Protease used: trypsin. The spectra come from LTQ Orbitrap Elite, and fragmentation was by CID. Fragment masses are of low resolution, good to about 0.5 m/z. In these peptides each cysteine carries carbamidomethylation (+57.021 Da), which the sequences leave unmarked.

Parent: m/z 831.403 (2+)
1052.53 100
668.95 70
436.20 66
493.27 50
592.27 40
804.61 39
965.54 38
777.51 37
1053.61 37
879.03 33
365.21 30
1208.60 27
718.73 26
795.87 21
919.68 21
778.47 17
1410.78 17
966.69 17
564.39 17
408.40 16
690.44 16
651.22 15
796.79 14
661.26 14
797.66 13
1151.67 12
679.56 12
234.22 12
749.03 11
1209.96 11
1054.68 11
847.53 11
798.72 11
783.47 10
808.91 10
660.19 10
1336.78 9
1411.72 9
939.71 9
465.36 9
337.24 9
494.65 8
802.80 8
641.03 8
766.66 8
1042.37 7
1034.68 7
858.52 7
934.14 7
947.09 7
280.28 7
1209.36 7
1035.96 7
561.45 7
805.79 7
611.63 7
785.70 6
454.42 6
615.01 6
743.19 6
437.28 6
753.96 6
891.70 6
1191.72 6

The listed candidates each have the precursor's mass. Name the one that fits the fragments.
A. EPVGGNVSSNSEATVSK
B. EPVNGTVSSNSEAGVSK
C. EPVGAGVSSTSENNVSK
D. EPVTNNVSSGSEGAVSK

Selected: C, EPVGAGVSSTSENNVSK. Matched b and y ions stand at 6 for A, 7 for B, 13 for C and 8 for D.

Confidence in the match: secure, 99%
Marked peaks: 234.22 = y2+, 365.21 = b4-H2O+, 436.20 = b5-H2O+, 454.42 = b5+, 493.27 = b6-H2O+, 561.45 = y5+, 592.27 = b7-H2O+, 668.95 = y14++, 690.44 = y6+, 718.73 = y15++, 777.51 = y7+, 778.47 = y7+ iso1, 965.54 = y9+, 966.69 = y9+ iso1, 1034.68 = y10-H2O+, 1052.53 = y10+, 1053.61 = y10+ iso1, 1151.67 = y11+, 1191.72 = y12-NH3+, 1208.60 = y12+, 1336.78 = y14+, 1410.78 = b15-H2O+